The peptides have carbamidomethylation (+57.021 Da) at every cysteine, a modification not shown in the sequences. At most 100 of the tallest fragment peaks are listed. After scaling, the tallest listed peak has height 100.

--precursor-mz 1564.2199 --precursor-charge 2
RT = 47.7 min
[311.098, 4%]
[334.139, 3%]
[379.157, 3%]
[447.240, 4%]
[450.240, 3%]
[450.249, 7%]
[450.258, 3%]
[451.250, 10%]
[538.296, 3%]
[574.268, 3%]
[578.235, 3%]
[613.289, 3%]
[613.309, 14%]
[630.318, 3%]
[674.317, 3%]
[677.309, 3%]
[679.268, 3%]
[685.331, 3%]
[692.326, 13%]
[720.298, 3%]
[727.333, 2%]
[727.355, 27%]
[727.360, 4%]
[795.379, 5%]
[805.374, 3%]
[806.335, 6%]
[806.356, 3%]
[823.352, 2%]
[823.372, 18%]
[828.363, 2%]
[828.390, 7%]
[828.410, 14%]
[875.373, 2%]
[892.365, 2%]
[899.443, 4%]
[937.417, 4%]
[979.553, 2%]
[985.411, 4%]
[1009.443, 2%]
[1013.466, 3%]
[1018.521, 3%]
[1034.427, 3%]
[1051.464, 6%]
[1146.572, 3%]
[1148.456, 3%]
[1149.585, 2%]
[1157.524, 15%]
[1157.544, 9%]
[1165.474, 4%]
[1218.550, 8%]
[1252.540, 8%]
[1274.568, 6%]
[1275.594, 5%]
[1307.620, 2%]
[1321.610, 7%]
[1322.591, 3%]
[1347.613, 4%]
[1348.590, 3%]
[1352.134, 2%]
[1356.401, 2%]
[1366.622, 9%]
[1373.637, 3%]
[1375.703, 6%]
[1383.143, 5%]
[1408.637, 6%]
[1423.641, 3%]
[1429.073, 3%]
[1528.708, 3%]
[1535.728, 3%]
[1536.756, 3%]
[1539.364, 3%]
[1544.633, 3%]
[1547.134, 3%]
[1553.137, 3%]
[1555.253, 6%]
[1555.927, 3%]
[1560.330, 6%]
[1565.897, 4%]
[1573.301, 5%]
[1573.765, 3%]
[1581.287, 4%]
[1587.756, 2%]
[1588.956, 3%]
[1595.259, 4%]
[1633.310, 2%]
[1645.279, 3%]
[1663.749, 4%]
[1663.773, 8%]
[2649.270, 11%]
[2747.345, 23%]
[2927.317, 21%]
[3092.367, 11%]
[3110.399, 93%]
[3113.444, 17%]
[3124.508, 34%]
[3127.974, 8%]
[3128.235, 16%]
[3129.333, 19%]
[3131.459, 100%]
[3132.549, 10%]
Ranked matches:
  AEYNTLMNNNSLGQIGSYGSNATNYGFAR, 99%
Modified residues: none
Chemical formula: C133H199N39O47S
Precursor mass error: +4.8 ppm
Bond coverage: 16 of 28
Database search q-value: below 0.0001
Neutral mass: 3126.425 Da
Order not shown by the fragments: Y3-L6, L12-I15, G16-Y18, G19-S20, G26-R29
Marked peaks: 450.249 y4+, 613.309 y5+, 674.317 b6-H2O+, 692.326 b6+, 727.355 y6+, 806.335 b7-NH3+, 823.372 b7+, 828.390 y7+, 899.443 y8+, 937.417 b8+, 1013.466 y9+, 1034.427 b9-NH3+, 1051.464 b9+, 1148.456 b10-NH3+, 1157.524 y11+, 1165.474 b10+, 1218.550 y23++, 1252.540 b11+, 1347.613 b12-H2O+, 1348.590 b12-NH3+, 1373.637 y26-H2O++, 1528.708 y28++, 1663.773 b15+, 2927.317 y27+

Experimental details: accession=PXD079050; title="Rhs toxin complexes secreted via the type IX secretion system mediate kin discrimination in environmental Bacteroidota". The sample is from Chryseobacterium nematophagum. Experimental condition: material: culture supernatant (secreted proteins); genotype: wild type; time: overnight culture; extract: TCA precipitation. Proteins were subjected to digestion with trypsin. These spectra were measured on timsTOF HT.